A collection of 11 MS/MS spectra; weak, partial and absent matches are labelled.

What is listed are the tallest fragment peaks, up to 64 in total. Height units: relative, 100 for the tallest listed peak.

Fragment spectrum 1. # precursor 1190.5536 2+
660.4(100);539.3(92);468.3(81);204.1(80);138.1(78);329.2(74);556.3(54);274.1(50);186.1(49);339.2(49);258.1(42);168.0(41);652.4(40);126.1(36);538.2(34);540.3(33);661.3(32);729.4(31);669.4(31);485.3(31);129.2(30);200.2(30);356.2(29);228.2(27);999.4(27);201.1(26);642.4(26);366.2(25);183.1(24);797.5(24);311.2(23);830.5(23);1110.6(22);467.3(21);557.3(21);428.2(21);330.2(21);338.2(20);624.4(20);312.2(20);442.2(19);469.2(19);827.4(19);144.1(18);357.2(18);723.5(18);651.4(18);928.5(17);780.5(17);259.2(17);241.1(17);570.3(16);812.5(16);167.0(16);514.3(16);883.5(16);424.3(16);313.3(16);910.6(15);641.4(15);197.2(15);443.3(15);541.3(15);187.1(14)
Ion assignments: 660.4: y6 | 827.4: y7 | 928.5: y8 | 999.4: y9 | 228.2: b2 | 356.2: b3 | 485.3: b4 | 556.3: b5 | 669.4: b6 | 797.5: b8 | 910.6: b9 | 129.2: y1-H2O | 642.4: y6-H2O | 729.4: y7-H3PO4 | 830.5: y8-H3PO4 | 338.2: b3-H2O | 339.2: b3-NH3 | 467.3: b4-H2O | 468.3: b4-NH3 | 538.2: b5-H2O | 539.3: b5-NH3 | 651.4: b6-H2O | 652.4: b6-NH3 | 723.5: b7-NH3 | 780.5: b8-NH3 | 641.4: a6 | 200.2: a2 or y2-H2O | 469.2: b4-NH3+i | 540.3: b5-NH3+i | 557.3: b5+i | 661.3: y6+i
Likeliest peptide: QVQEAIAGISNAAQATS[+79.9663]PTDEAK, 0.95
Share of listed intensity explained: 53%

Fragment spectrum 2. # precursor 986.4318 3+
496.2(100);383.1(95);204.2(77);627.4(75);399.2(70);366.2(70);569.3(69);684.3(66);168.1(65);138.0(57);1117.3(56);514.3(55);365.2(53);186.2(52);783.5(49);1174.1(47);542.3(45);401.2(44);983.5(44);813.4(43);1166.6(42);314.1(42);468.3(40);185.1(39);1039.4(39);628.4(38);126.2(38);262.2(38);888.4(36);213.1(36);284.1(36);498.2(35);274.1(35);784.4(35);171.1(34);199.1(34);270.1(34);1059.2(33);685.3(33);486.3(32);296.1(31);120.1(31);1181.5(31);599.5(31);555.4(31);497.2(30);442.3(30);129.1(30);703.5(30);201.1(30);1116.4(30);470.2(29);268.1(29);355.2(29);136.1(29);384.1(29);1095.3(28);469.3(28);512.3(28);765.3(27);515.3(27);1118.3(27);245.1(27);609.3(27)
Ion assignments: 262.2: y2 | 399.2: y3 | 498.2: y4 | 569.3: y5 | 684.3: y6 | 813.4: y7 | 983.5: y9 | 213.1: b2 | 314.1: b3 | 401.2: b4 | 514.3: b5 | 627.4: b6 | 783.5: b8 | 245.1: y2-NH3 | 296.1: b3-H2O | 609.3: b6-H2O | 185.1: a2 | 765.3: y13-H2O(2+) or b8-H2O | 1181.5: b23-H3PO4(2+) or y11-H3PO4 | 628.4: b6+i | 685.3: y6+i
Likeliest peptide: DPTSLLGVLQAEADS[+79.9663]TS[+79.9663]EGLEDAVHSR, 0.50; alternatively DPTSLLGVLQAEADST[+79.9663]S[+79.9663]EGLEDAVHSR, 0.35; alternatively DPTSLLGVLQAEADS[+79.9663]T[+79.9663]SEGLEDAVHSR, 0.15
Localization is not certain.

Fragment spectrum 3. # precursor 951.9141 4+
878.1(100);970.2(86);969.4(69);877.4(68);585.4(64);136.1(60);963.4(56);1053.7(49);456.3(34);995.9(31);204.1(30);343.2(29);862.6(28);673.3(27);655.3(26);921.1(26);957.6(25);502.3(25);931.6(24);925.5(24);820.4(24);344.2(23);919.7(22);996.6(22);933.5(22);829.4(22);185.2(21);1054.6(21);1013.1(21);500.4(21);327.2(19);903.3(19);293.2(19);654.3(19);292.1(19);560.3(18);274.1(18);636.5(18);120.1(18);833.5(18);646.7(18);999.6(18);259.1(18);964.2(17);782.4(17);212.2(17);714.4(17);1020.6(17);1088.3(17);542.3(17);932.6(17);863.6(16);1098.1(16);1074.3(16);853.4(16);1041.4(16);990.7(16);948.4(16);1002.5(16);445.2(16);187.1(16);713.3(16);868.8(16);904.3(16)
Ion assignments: no ion series assigned
Likeliest peptide: no reliable match

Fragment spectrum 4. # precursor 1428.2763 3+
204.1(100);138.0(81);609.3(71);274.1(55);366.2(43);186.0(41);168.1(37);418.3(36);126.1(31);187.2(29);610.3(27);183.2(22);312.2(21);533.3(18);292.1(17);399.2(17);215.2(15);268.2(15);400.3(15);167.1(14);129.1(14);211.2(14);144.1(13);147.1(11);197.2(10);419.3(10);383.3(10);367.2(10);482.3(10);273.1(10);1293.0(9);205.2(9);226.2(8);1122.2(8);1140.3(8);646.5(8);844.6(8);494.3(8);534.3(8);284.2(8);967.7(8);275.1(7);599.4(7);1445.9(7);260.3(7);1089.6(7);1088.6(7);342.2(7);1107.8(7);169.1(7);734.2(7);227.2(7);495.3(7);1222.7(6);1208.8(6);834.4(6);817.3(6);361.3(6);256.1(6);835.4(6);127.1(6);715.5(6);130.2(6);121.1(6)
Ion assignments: no ion series assigned
Likeliest peptide: not identified

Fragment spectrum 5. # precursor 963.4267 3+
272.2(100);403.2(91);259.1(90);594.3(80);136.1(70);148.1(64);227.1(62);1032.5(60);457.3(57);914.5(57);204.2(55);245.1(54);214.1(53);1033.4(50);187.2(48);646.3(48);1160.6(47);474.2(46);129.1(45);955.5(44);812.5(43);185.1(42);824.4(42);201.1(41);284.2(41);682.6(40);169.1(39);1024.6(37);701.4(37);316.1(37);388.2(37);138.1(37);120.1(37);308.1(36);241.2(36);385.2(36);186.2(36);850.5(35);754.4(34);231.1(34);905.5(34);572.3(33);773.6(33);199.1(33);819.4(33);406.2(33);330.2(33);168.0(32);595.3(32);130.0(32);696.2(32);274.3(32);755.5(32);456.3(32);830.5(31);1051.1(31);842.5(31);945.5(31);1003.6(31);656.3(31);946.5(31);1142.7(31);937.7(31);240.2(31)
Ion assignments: no ion series assigned
Likeliest peptide: no confident match

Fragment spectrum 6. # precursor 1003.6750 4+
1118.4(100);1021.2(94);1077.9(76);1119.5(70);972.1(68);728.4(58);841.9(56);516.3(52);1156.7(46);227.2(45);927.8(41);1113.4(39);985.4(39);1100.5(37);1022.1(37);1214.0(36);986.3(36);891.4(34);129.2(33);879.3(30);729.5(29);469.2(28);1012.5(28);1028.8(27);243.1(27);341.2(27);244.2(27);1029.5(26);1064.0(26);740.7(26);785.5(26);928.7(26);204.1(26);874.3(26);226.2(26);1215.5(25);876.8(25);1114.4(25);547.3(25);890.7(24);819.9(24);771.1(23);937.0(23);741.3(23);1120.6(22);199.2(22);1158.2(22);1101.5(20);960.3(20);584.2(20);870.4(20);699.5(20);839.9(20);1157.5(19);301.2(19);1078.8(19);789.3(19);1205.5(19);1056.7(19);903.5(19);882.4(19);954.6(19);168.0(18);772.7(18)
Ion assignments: no ion series assigned
Likeliest peptide: no confident match

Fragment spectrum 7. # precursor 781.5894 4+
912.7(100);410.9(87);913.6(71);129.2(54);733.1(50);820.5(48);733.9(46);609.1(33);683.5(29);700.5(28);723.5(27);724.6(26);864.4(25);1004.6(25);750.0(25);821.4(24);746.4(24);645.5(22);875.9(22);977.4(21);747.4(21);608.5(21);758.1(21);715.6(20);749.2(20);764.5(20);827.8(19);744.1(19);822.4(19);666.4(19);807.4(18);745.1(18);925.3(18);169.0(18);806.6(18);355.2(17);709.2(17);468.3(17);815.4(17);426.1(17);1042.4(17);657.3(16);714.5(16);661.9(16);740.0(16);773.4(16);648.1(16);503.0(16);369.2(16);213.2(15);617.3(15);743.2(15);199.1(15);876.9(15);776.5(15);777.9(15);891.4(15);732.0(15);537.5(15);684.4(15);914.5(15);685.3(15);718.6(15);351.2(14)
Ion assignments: no ion series assigned
Likeliest peptide: unknown

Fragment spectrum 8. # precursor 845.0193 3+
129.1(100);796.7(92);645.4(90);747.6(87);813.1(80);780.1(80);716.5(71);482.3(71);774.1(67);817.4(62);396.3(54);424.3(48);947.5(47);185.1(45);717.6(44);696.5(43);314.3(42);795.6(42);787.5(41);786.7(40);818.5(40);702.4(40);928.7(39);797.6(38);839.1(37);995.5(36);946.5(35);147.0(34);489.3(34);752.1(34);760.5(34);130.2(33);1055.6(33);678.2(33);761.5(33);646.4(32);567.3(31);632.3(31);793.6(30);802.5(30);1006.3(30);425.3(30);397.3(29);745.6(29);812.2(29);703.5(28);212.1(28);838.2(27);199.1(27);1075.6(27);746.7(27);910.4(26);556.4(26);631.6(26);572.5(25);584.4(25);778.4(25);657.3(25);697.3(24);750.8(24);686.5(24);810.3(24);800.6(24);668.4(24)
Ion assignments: no ion series assigned
Likeliest peptide: unidentified

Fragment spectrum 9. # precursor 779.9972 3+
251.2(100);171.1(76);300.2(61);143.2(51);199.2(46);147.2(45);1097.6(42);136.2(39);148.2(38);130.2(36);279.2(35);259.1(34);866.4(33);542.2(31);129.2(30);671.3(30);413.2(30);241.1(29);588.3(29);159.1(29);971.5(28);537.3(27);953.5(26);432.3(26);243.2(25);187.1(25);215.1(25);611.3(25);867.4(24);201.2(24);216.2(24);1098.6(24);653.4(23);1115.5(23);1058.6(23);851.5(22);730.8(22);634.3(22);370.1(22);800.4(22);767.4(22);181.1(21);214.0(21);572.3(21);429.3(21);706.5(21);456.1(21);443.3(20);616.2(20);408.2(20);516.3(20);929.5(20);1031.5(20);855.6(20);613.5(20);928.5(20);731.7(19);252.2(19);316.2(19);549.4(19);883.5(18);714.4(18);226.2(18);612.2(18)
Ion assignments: 147.2: y1 | 432.3: y3 | 634.3: y5 | 971.5: y8 | 1058.6: y9 | 1115.5: y10 | 171.1: b2 | 300.2: b3 | 413.2: b4 | 542.2: b5 | 671.3: b6 | 800.4: b7 | 928.5: b8 | 129.2: y1-H2O | 866.4: y7-H2O | 953.5: y8-H2O | 549.4: y10-H2O(2+) | 653.4: b6-H2O | 143.2: a2 | 136.2: immonium Y | 159.1: immonium W
Likeliest peptide: VAELEEEQS[+79.9663]QGSSSYSDWVK, 0.50; alternatively VAELEEEQSQGS[+79.9663]SSYSDWVK, 0.20; alternatively VAELEEEQSQGSSSYS[+79.9663]DWVK, 0.15; alternatively VAELEEEQSQGSSS[+79.9663]YSDWVK, 0.10
Localization is not certain.

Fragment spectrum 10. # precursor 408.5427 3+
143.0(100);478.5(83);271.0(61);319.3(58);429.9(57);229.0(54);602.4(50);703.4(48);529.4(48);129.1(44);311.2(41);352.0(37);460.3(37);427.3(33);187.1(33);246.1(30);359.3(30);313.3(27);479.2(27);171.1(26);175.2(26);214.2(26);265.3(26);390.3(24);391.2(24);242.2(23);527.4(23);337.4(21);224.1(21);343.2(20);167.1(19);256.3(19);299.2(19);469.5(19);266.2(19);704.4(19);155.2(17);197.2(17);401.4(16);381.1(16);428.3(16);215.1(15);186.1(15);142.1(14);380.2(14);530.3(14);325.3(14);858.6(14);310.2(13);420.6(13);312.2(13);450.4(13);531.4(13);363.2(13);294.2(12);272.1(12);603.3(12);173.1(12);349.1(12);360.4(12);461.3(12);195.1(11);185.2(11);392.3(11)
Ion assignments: 175.2: y1 | 246.1: y2 | 359.3: y3 | 460.3: y4 | 450.4: y8(2+) | 527.4: y10(2+) | 352.0: y10(3+) | 171.1: b2 | 325.3: b4 | 299.2: b7(2+) | 529.4: y5-H3PO4 | 401.4: y8-H3PO4(2+) | 429.9: y9-H3PO4(2+) | 143.0: a2 | 478.5: y10-H3PO4(2+) or y9(2+) | 461.3: y4+i | 530.3: y5-H3PO4+i
Likeliest peptide: GLPGSGKS[+79.9663]TLAR, 0.50; alternatively GLPGS[+79.9663]GKSTLAR, 0.45; alternatively GLPGSGKST[+79.9663]LAR, 0.05
Localization is not certain.

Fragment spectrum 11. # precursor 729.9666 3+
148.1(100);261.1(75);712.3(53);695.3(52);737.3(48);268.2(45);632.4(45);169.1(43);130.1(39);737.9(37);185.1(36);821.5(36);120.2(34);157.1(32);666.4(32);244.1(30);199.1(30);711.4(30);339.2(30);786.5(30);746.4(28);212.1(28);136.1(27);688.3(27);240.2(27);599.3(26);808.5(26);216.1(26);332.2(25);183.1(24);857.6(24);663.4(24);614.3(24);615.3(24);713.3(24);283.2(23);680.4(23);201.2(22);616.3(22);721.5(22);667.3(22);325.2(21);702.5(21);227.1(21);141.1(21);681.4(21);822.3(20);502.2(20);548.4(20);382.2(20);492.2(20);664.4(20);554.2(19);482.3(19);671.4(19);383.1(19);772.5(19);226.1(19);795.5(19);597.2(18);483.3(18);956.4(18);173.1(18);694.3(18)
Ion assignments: no ion series assigned
Likeliest peptide: unidentified

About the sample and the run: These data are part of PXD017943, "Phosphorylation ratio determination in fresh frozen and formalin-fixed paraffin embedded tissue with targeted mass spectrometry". The sample material stems from Homo sapiens. The data come from Orbitrap Fusion Lumos. Expect fragment mass errors of up to 0.5 m/z.